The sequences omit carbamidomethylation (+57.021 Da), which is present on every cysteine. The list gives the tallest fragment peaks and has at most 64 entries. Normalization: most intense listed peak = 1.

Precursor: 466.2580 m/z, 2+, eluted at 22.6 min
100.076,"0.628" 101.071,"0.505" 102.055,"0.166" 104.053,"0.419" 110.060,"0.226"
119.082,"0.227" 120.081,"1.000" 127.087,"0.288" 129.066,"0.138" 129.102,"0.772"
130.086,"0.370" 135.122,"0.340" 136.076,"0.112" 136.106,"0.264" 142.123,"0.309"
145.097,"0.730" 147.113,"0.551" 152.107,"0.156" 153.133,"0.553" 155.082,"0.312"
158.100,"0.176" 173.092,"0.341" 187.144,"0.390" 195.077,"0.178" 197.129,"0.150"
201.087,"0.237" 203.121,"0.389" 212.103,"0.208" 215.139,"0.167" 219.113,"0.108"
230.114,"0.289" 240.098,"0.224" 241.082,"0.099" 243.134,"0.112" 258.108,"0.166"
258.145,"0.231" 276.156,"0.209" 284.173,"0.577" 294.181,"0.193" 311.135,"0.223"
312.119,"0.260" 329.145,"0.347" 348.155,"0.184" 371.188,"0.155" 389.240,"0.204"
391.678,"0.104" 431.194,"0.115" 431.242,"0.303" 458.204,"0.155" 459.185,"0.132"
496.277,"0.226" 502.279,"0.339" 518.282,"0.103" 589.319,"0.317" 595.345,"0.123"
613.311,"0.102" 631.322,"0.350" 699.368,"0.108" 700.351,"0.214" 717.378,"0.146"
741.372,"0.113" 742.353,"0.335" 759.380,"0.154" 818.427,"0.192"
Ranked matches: {"LTQAELEK": "high, 99%"}
Chemical formula: C40H70N10O15
Organism: Mus musculus
Residues whose order the peaks leave open: none
Annotated peaks:
100.076,"0.628"[?] 101.071,"0.505"[immonium Q] 102.055,"0.166"[immonium E] 104.053,"0.419"[?] 110.060,"0.226"[?]
119.082,"0.227"[?] 120.081,"1.000"[?] 127.087,"0.288"[?] 129.066,"0.138"[?] 129.102,"0.772"[y1-H2O]
130.086,"0.370"[y1-NH3] 135.122,"0.340"[?] 136.076,"0.112"[?] 136.106,"0.264"[?] 142.123,"0.309"[?]
145.097,"0.730"[?] 147.113,"0.551"[y1] 152.107,"0.156"[?] 153.133,"0.553"[?] 155.082,"0.312"[?]
158.100,"0.176"[?] 173.092,"0.341"[?] 187.144,"0.390"[a2] 195.077,"0.178"[?] 197.129,"0.150"[b2-H2O]
201.087,"0.237"[?] 203.121,"0.389"[?] 212.103,"0.208"[?] 215.139,"0.167"[b2] 219.113,"0.108"[?]
230.114,"0.289"[?] 240.098,"0.224"[?] 241.082,"0.099"[?] 243.134,"0.112"[?] 258.108,"0.166"[?]
258.145,"0.231"[y2-H2O] 276.156,"0.209"[y2] 284.173,"0.577"[?] 294.181,"0.193"[?] 311.135,"0.223"[?]
312.119,"0.260"[?] 329.145,"0.347"[?] 348.155,"0.184"[?] 371.188,"0.155"[?] 389.240,"0.204"[y3]
391.678,"0.104"[?] 431.194,"0.115"[?] 431.242,"0.303"[?] 458.204,"0.155"[?] 459.185,"0.132"[?]
496.277,"0.226"[?] 502.279,"0.339"[?] 518.282,"0.103"[y4] 589.319,"0.317"[y5] 595.345,"0.123"[?]
613.311,"0.102"[?] 631.322,"0.350"[?] 699.368,"0.108"[y6-H2O] 700.351,"0.214"[y6-NH3] 717.378,"0.146"[y6]
741.372,"0.113"[?] 742.353,"0.335"[?] 759.380,"0.154"[?] 818.427,"0.192"[y7]

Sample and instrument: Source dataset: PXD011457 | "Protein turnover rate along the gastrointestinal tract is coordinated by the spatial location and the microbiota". The sample was obtained from Mus musculus. Recorded for this sample: fraction: SAX fraction pH 11. Peptides were produced with trypsin as the protease. Fragmented using HCD.